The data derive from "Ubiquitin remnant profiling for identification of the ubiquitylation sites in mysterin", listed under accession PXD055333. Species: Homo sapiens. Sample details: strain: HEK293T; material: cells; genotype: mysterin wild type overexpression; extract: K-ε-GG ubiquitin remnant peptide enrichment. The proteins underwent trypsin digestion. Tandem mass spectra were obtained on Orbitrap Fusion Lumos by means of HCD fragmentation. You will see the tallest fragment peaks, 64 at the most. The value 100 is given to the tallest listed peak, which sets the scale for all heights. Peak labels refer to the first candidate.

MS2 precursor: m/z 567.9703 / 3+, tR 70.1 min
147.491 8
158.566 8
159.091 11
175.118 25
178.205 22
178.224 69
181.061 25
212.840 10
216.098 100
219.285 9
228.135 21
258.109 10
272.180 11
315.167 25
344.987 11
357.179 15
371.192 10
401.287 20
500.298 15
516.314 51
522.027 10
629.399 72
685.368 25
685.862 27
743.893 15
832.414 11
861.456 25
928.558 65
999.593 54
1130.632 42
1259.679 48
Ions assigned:
175.118	y1
216.098	b2
228.135	int QV
258.109	int QE
315.167	b3
357.179	int VQE
401.287	y3
500.298	y8++
516.314	y4
629.399	y5
685.368	y11-H2O++
685.862	y11-NH3++
928.558	y7
999.593	y8
1130.632	y9
1259.679	y10
Likeliest peptide: SQVQEMAGK[GG]IDLLR - 99%
Modified residues: a diglycine remnant of ubiquitin on K9
Theoretical neutral mass: 1700.8880 Da
Mass error: +0.7 ppm
Explained intensity: 71%
Bond coverage: 10 of 13
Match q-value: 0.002
From protein: E3 ubiquitin-protein ligase RNF213 (RNF213, Q63HN8)
Measured neutral mass: 1700.889 Da
Peptide ends: one end was not made by the enzyme
Order not shown by the fragments: S1-Q2, G8-K9